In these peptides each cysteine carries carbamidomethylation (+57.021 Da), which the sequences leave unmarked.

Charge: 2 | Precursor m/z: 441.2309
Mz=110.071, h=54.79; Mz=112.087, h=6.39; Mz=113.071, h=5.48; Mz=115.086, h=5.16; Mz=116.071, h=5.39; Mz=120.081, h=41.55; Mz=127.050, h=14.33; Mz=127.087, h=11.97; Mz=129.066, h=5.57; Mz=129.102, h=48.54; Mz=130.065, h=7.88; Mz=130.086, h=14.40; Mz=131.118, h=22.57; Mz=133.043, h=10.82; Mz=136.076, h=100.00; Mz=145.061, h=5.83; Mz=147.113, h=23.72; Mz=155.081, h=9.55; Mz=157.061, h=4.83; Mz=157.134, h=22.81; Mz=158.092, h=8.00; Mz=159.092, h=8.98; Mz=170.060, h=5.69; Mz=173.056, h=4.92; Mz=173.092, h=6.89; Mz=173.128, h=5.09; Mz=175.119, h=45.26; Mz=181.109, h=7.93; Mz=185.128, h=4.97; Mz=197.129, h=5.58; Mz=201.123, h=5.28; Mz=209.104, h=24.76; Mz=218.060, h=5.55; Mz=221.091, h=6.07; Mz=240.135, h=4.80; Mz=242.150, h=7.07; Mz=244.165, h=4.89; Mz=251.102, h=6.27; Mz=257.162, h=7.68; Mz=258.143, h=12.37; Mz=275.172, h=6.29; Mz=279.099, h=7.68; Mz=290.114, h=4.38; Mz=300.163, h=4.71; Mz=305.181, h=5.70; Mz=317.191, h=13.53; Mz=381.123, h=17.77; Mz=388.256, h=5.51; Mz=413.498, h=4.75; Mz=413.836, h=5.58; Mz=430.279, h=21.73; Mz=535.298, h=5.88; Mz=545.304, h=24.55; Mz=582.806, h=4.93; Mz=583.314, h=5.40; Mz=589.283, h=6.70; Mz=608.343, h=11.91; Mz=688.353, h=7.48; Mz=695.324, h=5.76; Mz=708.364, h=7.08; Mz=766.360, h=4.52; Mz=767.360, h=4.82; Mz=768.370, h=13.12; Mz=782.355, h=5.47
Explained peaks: y1 +K = 147.113 | y2 +Q = 275.172 | y3 +L = 388.256 | y5 +GY = 608.343 | y6 +C = 768.370 | y1-H2O = 129.102 | y1-NH3 = 130.086 | y2-H2O = 257.162 | y2-NH3 = 258.143 | b5-H2O = 589.283 | CGY internal = 381.123 | immonium C(cam) = 133.043 | immonium Y = 136.076
Possible identities: {"LCGYLQK": 0.99}
Modified residues: only the fixed ones
Formula: C39H64N10O11S
Calculated monoisotopic mass: 880.4477 Da
Explained intensity: 34%
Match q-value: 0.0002
Protein match: TBC1 domain family member 2B (TBC1D2B, Q9UPU7)
Protein positions: 37-43

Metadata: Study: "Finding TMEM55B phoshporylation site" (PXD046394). This one is from Homo sapiens. The sample: strain: U2OS; material: cells; genotype: TMEM55B wild type-GFP expression (adenovirus); treatment: sodium arsenite; dose: 300 µM; time: 2 h; extract: GFP pull-down, gel band, chymotrypsin digest. Spectra were acquired by HCD fragmentation; the instrument was Orbitrap Fusion Lumos.